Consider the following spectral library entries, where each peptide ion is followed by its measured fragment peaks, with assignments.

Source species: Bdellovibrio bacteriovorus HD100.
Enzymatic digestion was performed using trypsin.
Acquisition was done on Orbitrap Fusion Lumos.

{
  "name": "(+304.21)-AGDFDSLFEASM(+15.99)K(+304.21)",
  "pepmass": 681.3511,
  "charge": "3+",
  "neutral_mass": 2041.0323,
  "mz_array": [120.0802, 167.0547, 221.0834, 225.0420, 226.8208, 239.0932, 249.1223, 267.6808, 277.1165, 295.1009, 299.0598, 299.6794, 300.1169, 302.1932, 305.2132, 311.1975, 332.1232, 334.1879, 343.1967, 348.1864, 388.2861, 404.2827, 404.3151, 405.6997, 433.2719, 439.7159, 440.2112, 449.2174, 451.3181, 496.7531, 505.7559, 534.3554, 542.2844, 548.2975, 551.9169, 566.3453, 598.3540, 620.3834, 621.3878, 640.9054, 679.4285, 685.3837, 692.4242, 695.3639, 756.4194, 810.3931, 821.4646, 869.4293, 879.4122, 885.4707, 896.4207, 897.4234, 968.5310, 982.5082, 992.4965, 1010.5060, 1032.5358, 1119.5885, 1129.5858, 1157.5752, 1157.8804, 1255.5687, 1998.8878],
  "intensity_array": [40, 13, 11, 30, 74, 36, 9, 12, 24, 8, 27, 6, 4, 5, 9, 10, 5, 4, 8, 10, 7, 5, 5, 12, 6, 5, 16, 14, 71, 10, 6, 25, 4, 62, 4, 11, 22, 5, 38, 4, 8, 38, 34, 22, 20, 56, 15, 4, 89, 10, 7, 100, 7, 12, 20, 41, 8, 6, 5, 8, 5, 4, 6],
  "assignment": ["Imm-F", "", "", "", "", "", "internal FE-CO", "y2-CH4SO 2+", "internal FE", "", "", "y2 2+", "", "", "cleaved tag", "y3-CH4SO 2+", "", "y3-H2O 2+", "y3 2+", "", "", "", "", "", "b2", "", "", "", "y1", "", "", "y2-CH4SO", "", "b3", "", "", "y2", "", "y3-CH4SO", "", "", "y3", "y4-CH4SO", "b4", "y4", "b5", "y5-CH4SO", "a6", "b6-H2O", "y5", "", "b6", "y6-CH4SO", "a7", "b7-H2O", "b7", "y6", "", "a8", "b8", "", "", ""]
}
Confidence in the match: 0.99

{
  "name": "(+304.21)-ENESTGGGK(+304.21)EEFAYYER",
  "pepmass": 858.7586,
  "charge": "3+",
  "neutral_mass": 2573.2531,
  "mz_array": [175.1187, 226.8125, 226.8283, 230.1700, 233.1800, 243.3454, 287.1326, 304.1608, 421.6390, 434.2585, 460.6305, 467.2229, 495.2755, 548.3035, 613.2531, 630.2852, 649.3450, 657.3417, 658.3400, 677.3434, 734.9000, 745.2719, 757.4105, 759.4166, 764.3733, 776.6167, 798.4016, 799.4166, 848.3903, 852.7547, 863.9385, 865.4150, 905.9506, 917.6362, 937.4767, 949.4636, 972.9955, 977.4343, 1054.5244, 1071.0051, 1106.4624, 1162.5447, 1171.5457, 1192.5487, 1198.0634, 1198.5571, 1201.5587, 1206.5596, 1207.0659, 1210.0756, 1221.0665, 1224.5814, 1652.8088, 1709.8361, 1784.8513, 2109.9287, 2234.9558, 2236.9565, 2251.9910, 2264.0137, 2279.9668, 2339.5906, 2488.9226, 2544.3525],
  "intensity_array": [9, 14, 27, 3, 4, 2, 2, 4, 2, 7, 2, 4, 3, 3, 2, 4, 3, 3, 6, 5, 3, 3, 11, 3, 4, 2, 2, 5, 9, 6, 6, 4, 2, 2, 3, 6, 5, 7, 3, 5, 4, 3, 7, 5, 5, 19, 3, 5, 100, 31, 7, 3, 2, 3, 2, 3, 4, 3, 24, 6, 5, 2, 2, 2],
  "assignment": ["y1", "", "", "", "", "", "y2-NH3", "y2", "", "b1", "", "y3", "", "b2", "y4-NH3", "y4", "a3", "", "", "b3", "b9 2+", "", "", "", "b4", "", "y10 2+", "b10 2+", "y6", "precursor-H2O 3+", "b11 2+", "b5", "y13 2+", "", "b12 2+", "y14 2+", "b13 2+", "y7", "b14 2+", "y16 2+", "y8", "", "", "", "", "", "", "", "", "", "", "", "y11", "y12", "", "", "", "", "", "", "", "", "", ""]
}
Confidence in the match: 0.99

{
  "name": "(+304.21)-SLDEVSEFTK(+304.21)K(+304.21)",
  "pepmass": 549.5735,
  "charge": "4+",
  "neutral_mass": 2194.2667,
  "mz_array": [120.0805, 217.0812, 221.0837, 225.0423, 226.8242, 230.1694, 231.1122, 239.0943, 245.0760, 295.1022, 299.0610, 305.2137, 310.6768, 355.0696, 366.1976, 369.1208, 374.2362, 375.2025, 388.2873, 392.2456, 392.7285, 442.3141, 451.3193, 459.2481, 468.2530, 477.3352, 492.8379, 505.3299, 516.3464, 523.2857, 557.3657, 565.8689, 566.3719, 620.3566, 621.8870, 630.8928, 665.4054, 674.4091, 721.4032, 722.4865, 728.5026, 731.3878, 748.3966, 749.3986, 820.4702, 823.5374, 827.5396, 829.5516, 848.4661, 897.5018, 917.4877, 935.5007, 970.6003, 974.6144, 976.6221, 1046.5294, 1064.5388, 1089.6401, 1099.6405, 1105.6624, 1106.6610, 1186.6776, 1189.6840, 1192.6960],
  "intensity_array": [12, 8, 5, 4, 10, 6, 3, 11, 6, 4, 5, 10, 3, 2, 2, 5, 2, 2, 11, 13, 2, 27, 34, 3, 5, 3, 39, 16, 3, 9, 3, 3, 44, 57, 4, 15, 5, 41, 13, 3, 3, 2, 3, 100, 3, 4, 2, 4, 12, 1, 10, 3, 6, 2, 6, 1, 4, 1, 2, 2, 2, 6, 3, 8],
  "assignment": ["Imm-F", "internal SE", "", "", "", "", "", "", "internal DE", "", "", "cleaved tag", "", "", "", "", "", "", "", "b1", "", "y2 2+", "y1", "", "", "a2", "y3 2+", "b2", "", "", "y4-H2O 2+", "", "y4 2+", "b3", "y5-H2O 2+", "y5 2+", "y6-H2O 2+", "y6 2+", "a4", "", "", "b4-H2O", "", "b4", "a5", "", "", "", "b5", "", "b6-H2O", "b6", "", "", "", "b7-H2O", "b7", "", "", "", "", "", "", ""]
}
Confidence in the match: 0.99